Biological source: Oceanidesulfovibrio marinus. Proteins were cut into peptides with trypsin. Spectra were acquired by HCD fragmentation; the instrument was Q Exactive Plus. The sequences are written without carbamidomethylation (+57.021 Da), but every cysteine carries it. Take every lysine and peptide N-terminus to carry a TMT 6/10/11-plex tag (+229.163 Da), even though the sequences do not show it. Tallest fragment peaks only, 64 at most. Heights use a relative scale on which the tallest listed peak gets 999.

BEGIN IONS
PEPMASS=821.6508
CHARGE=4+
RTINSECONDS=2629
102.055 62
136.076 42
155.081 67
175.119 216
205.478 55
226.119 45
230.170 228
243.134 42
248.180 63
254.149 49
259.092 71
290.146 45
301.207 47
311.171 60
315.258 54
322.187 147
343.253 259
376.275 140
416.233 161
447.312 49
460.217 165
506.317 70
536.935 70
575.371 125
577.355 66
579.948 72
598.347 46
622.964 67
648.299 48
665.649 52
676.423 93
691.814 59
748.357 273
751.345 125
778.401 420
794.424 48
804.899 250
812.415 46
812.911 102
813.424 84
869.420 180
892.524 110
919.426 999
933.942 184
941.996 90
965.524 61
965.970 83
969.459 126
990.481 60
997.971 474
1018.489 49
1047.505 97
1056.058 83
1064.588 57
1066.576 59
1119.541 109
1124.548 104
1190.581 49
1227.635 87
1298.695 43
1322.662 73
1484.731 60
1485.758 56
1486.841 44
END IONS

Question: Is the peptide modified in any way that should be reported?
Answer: Yes, it has oxidation on M7.

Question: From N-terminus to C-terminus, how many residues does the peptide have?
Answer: Length: 29 residues.

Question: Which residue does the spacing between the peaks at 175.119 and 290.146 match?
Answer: Taking the difference yields 115.027, in agreement with aspartate (D), residue mass 115.027.

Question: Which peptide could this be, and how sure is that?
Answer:
#1 RPDSTTM(ox)CTSLLEEAGVATVPGAAFGEDR 0.98

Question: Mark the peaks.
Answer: {"E immonium": 102.06, "internal-PG": 155.08, "y_1": 175.12, "internal-PGA": 226.12, "intact tag": 230.17, "internal-LE": 243.13, "internal-VPG": 254.15, "internal-EE": 259.09, "y_2": 290.15, "y_9++": 460.22, "b_3": 598.35, "b_9++": 648.30, "b_10++": 691.81, "b_11++": 748.36, "b_12++": 804.90, "b_13++": 869.42, "y_9": 919.43, "b_14++": 933.94, "b_15++": 969.46, "b_16++": 997.97, "y_10": 1018.49, "b_17++": 1047.51, "y_11": 1119.54, "b_19-H2O++": 1124.55, "y_12": 1190.58}
Likely also present: LYAVFQDQAK (2+, m/z 820.97): y_1 376.28, y_2 447.31, b_2 506.32, y_3 575.37, b_3 577.36, b_4 676.42, y_6 965.52, y_7 1064.59, b_7 1066.58, y_9 1298.70